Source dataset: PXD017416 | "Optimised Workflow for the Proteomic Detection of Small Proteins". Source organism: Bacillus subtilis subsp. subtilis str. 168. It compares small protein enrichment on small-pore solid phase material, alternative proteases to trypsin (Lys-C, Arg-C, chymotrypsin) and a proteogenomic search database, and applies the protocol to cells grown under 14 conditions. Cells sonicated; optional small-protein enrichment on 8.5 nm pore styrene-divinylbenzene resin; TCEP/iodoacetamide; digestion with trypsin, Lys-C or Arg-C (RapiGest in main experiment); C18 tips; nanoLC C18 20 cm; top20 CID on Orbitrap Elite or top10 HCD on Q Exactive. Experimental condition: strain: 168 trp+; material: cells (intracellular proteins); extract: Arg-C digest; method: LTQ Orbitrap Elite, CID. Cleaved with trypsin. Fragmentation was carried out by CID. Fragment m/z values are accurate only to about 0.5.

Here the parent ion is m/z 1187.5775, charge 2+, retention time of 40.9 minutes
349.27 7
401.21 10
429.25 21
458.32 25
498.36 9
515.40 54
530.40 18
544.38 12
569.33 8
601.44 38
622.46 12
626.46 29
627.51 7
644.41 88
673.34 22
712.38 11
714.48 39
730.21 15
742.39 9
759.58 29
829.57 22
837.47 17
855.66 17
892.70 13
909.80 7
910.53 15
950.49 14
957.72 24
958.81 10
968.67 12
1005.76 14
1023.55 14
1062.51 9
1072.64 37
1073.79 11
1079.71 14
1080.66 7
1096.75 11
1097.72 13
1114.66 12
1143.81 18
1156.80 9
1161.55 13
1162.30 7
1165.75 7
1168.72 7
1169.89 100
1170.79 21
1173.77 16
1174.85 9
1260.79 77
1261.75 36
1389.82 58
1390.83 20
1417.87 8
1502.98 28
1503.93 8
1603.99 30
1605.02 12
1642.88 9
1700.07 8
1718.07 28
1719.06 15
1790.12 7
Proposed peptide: QLDQTANTLESTDQDIANQIR (very strong)
Monoisotopic mass: 2373.1408 Da | Precursor mass error: -0.2 ppm | Cleavages seen: 12 of 20 | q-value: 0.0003 | Organism: Bacillus subtilis | Specificity: one end was not made by the enzyme | Residues the ladder does not order: Q1-A6, N18-R21
Fragment annotation: y4+ 530.40, y5+ +A 601.44, y6+ +I 714.48, y7+ +D 829.57, y8+ +Q 957.72, y9+ +D 1072.64, y10+ +T 1173.77, y11+ +S 1260.79, y12+ +E 1389.82, y13+ +L 1502.98, y14+ +T 1603.99, y15+ +N 1718.07, b10+ 1114.66, b13+ +STD 1417.87, y10-NH3+ 1156.80, y15-H2O+ 1700.07, b5-NH3+ 569.33, b8-NH3+ 855.66, b9-NH3+ 968.67, b10-H2O+ 1096.75, b10-NH3+ 1097.72, b15-H2O+ 1642.88, y8+ isotope 958.81, y9+ isotope 1073.79, y10+ isotope 1174.85, y11+ isotope 1261.75, y12+ isotope 1390.83, y13+ isotope 1503.93, y14+ isotope 1605.02, y15+ isotope 1719.06